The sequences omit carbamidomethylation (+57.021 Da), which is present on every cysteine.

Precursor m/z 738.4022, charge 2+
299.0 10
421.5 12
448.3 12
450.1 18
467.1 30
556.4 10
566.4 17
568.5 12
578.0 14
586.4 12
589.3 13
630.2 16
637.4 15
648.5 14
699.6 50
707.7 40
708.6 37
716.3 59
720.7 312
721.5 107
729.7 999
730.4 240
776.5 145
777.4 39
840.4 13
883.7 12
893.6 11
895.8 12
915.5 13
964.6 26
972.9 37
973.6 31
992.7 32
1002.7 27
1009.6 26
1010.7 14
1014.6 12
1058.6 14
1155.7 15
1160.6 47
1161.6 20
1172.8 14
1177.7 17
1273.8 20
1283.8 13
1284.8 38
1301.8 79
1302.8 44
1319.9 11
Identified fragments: {"y6": 776.5, "b10": 1009.6, "b12": 1301.8, "y8-NH3": 1002.7, "y10-NH3": 1160.6, "b10-NH3": 992.7, "b12-NH3": 1284.8, "parent-H2O^2": 729.7, "y6 M+1": 777.4, "b10 M+1": 1010.7, "y10-NH3 M+1": 1161.6, "b12 M+1": 1302.8}
Putative IDs:
1. QGIGTSRPIVYER | 99%
Chemical formula: C64H106N20O20 | Monoisotopic mass: 1474.7892 Da | Backbone bonds with an ion: 3 of 12 | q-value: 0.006 | Protein match: Staphostatin B (sspC, Q99V47) | Residues: 95-107 | Residues whose order the peaks leave open: Q1-R7, P8-V10, Y11-E12

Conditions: Derived from Staphylococcus aureus subsp. aureus str. Newman. Conditions of this sample: strain: Newman; material: cells; medium: chemically defined medium without methionine; treatment: methionine addition after methionine deprivation; dose: 10 mM methionine. Peptides were generated by digestion with trypsin. Expect fragment mass errors of up to 0.5 m/z.